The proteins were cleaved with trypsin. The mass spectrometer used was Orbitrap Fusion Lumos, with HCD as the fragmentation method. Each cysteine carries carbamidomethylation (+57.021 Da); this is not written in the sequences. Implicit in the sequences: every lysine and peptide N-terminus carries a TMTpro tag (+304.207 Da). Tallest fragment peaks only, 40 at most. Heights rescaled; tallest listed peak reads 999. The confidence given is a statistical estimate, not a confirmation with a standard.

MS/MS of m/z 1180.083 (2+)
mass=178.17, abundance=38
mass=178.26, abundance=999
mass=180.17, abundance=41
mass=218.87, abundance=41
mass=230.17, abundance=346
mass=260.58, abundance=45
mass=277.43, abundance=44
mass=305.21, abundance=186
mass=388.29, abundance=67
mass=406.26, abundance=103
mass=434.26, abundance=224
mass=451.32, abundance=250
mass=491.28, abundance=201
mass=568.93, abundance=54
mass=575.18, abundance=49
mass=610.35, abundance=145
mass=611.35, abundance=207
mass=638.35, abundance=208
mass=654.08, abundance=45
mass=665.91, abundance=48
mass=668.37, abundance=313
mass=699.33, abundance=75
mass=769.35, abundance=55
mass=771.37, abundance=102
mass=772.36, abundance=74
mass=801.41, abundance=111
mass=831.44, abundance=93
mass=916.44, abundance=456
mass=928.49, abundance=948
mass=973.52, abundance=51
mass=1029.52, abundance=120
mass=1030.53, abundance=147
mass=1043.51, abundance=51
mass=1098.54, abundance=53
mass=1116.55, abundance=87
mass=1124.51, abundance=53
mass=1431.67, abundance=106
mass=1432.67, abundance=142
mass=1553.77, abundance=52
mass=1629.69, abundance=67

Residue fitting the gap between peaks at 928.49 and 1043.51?
Measured gap 115.02 versus residue mass 115.03: a match to aspartate (D).

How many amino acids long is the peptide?
Residue count: 15.

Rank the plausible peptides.
EGFYDLSAEDPYGCK (90%)

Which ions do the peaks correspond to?
305.21 is tag ion; 406.26 is a1+; 434.26 is b1+; 451.32 is y1+; 491.28 is b2+; 610.35 is a3+; 611.35 is y2+; 638.35 is b3+; 668.37 is y3+; 771.37 is y11-NH3++; 801.41 is b4+; 831.44 is y4+; 916.44 is b5+; 928.49 is y5+; 1029.52 is b6+; 1030.53 is b6+ iso1; 1043.51 is y6+; 1098.54 is b7-H2O+; 1116.55 is b7+; 1431.67 is b10+; 1432.67 is b10+ iso1

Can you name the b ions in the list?
b1, b2, b3, b4, b5, b6, b7 and b10.